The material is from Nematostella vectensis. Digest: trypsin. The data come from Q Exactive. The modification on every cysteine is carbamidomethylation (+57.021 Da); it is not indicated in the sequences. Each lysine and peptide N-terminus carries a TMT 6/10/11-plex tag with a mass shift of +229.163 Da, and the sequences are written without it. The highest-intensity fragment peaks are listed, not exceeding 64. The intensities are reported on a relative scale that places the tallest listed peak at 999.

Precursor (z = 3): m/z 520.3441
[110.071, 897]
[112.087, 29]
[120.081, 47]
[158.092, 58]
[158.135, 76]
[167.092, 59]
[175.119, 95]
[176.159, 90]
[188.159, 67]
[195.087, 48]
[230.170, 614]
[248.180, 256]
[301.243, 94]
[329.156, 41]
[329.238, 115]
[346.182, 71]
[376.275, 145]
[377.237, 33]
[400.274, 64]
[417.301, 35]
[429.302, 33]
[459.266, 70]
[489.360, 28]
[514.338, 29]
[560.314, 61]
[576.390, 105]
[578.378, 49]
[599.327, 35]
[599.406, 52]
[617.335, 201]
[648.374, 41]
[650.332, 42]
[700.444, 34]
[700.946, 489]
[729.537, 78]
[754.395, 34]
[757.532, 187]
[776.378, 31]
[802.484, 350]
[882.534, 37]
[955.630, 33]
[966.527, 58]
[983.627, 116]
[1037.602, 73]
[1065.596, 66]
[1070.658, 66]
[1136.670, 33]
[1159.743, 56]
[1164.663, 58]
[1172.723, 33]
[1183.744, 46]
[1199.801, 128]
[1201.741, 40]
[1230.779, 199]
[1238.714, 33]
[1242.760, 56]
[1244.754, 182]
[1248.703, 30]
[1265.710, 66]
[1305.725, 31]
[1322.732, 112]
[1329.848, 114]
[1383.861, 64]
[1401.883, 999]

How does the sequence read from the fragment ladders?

The precursor at m/z 520.3441, charge 3+, has a neutral mass of 1558.010 Da.

Here is the y series, read from the C-terminus and starting from water plus a proton (19.018):
y1 376.275: +357.257 = K(+229.16)
y2 489.360: +113.085 = L/I
y3 576.390: +87.030 = S
y5 802.484: +226.094 = perhaps E + P (order unknown)
y6 1159.743: +357.259 = K(+229.16)
y7 1230.779: +71.036 = A
Last y ion to MH+: 328.24 = V with the terminal +229.16

Start at 1.007 (a proton) and follow the b series from the N-terminus:
b1 329.238: +328.231 = V with the terminal +229.16
b2 400.274: +71.036 = A
b3 757.532: +357.258 = K(+229.16)
b5 983.627: +226.095 = perhaps E + P (order unknown)
b6 1070.658: +87.031 = S
b7 1183.744: +113.086 = L/I
From the last b ion to the whole peptide (MH+, less water): 357.26 = K(+229.16)

That gives VAK<226.095>SLK; these steps do not settle the rest. Leu and Ile weigh the same, so both are written L.

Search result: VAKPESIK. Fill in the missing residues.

PE accounts for the 226.095 gap (calc. 226.095).
Whole peptide: calculated 1558.006 Da, measured 1558.010.

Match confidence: 99%
Assigned peaks: whole tag = 230.170, y5 = 802.484, y7 = 1230.779, b3 = 757.532, y1 = 376.275, b5 = 983.627, b1 = 329.238, y3 = 576.390, a1 = 301.243, a3 = 729.537, b6 = 1070.658, b2 = 400.274, y6 = 1159.743, b7 = 1183.744, a5 = 955.630, parent-H2O 3+ = 514.338, y2 = 489.360